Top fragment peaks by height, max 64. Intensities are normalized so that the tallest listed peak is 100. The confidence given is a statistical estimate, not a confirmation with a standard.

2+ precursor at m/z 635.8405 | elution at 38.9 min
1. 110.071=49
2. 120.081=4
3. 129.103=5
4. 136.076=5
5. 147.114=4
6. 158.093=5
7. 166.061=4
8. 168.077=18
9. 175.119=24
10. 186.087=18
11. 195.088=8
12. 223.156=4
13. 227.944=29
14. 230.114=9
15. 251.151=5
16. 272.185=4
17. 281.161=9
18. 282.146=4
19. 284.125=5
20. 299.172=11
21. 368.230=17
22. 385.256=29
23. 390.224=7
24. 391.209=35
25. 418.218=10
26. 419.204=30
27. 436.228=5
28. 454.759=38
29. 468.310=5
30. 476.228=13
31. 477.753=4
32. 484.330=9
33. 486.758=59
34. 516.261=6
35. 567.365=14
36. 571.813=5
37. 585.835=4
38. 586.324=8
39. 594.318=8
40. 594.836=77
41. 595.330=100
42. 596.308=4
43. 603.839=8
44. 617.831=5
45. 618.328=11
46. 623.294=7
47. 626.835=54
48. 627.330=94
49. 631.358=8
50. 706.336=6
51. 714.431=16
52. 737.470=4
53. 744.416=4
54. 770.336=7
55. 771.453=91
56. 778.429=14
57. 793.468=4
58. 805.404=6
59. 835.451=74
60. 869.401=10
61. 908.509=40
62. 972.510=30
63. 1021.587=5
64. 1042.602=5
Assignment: QGIHGFM(ox)VPIR, almost certain
Monoisotopic mass: 1269.6652 Da
Mass error: +1.0 ppm
Explained intensity: 69%
Backbone bonds with an ion: 9 of 10
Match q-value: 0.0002
Precursor neutral mass: 1269.666 Da
Identified fragments: {"imm(H)": 110.07, "imm(F)": 120.08, "a2": 158.09, "b2-H2O": 168.08, "y1": 175.12, "b2": 186.09, "HG internal": 195.09, "IH-CO internal": 223.16, "IH internal": 251.15, "b3-H2O": 281.16, "b3-NH3": 282.15, "b3": 299.17, "y3-NH3": 368.23, "y3": 385.26, "b4-H2O": 418.22, "b4-NH3": 419.20, "b4": 436.23, "y8-CH4SO^2": 454.76, "b5-NH3": 476.23, "y4": 484.33, "y8^2": 486.76, "y5-CH4SO": 567.37, "y10^2": 571.81, "p-CH4SO^2": 603.84, "b6-NH3": 623.29, "p-H2O^2": 626.84, "p-NH3^2": 627.33, "y5": 631.36, "y6-CH4SO": 714.43, "b7-NH3": 770.34, "y7-CH4SO": 771.45, "y6": 778.43, "y7": 835.45, "b8-NH3": 869.40, "y8-CH4SO": 908.51, "y8": 972.51}

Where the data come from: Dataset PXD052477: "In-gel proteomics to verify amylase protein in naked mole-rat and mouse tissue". The study covers Mus musculus and Heterocephalus glaber. Recorded for this sample: extract: in-gel tryptic digest. Proteolytic enzyme: trypsin. The mass spectrometer used was Orbitrap Exploris 480, with HCD as the fragmentation method.